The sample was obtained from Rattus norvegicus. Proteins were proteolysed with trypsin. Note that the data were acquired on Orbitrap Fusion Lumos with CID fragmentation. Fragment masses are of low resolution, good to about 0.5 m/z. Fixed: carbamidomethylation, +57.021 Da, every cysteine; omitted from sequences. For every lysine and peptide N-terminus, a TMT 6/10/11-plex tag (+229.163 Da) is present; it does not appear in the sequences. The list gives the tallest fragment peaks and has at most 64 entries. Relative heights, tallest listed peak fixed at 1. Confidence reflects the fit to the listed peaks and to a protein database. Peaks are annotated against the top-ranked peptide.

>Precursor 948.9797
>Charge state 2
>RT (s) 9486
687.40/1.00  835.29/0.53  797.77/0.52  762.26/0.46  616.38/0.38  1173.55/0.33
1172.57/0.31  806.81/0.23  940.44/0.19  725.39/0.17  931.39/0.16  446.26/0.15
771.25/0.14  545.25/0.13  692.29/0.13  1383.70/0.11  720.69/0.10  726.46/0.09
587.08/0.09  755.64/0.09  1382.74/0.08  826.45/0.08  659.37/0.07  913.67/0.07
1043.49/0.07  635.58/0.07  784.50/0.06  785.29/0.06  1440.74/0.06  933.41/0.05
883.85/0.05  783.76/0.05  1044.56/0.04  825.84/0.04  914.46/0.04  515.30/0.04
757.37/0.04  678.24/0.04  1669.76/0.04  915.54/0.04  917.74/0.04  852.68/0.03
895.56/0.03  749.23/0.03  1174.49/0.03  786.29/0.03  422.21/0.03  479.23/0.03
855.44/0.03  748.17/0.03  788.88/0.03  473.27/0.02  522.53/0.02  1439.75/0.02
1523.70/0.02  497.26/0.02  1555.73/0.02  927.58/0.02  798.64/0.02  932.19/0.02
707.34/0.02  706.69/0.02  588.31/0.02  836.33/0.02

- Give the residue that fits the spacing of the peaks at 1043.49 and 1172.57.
  The spacing of 129.08 matches glutamate (E), whose residue mass is 129.04.

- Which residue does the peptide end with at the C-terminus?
  The residue is leucine or isoleucine (L/I).

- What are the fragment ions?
  515.30 y6
725.39 y8
1043.49 b7
1172.57 b8
587.08 b8 2+
1382.74 b10
692.29 b10 2+
1439.75 b11
720.69 b11 2+
771.25 b12 2+
806.81 b13 2+
835.29 b14 2+
497.26 y6-H2O
707.34 y8-H2O
616.38 y12-H2O 2+
757.37 a5
726.46 y8 M+1
1044.56 b7 M+1

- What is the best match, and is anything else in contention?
  1. ISMSHEEEPLGTAGPL (0.99)